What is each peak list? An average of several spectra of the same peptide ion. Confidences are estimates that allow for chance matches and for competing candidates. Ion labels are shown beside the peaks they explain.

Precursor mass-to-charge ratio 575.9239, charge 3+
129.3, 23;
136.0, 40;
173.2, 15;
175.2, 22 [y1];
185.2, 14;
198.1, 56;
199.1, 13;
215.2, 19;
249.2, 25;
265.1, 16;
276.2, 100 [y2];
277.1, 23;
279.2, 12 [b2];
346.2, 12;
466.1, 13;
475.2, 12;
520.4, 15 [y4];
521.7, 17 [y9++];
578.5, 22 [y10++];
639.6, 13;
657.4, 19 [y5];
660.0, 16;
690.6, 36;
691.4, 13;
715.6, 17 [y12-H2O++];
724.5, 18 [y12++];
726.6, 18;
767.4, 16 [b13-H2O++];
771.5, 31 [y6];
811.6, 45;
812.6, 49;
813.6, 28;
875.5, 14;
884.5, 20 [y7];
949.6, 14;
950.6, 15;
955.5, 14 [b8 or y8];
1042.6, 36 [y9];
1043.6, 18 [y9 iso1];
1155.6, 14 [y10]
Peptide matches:
- MM(ox)EYLSALNHEDTR: 55%
- M(ox)MEYLSALNHEDTR: 40%
The fragments leave the site open.

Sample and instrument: organism=Zea mays. Tandem mass spectra were obtained by HCD. Fragments were measured at unit resolution, so match them within 0.5 m/z.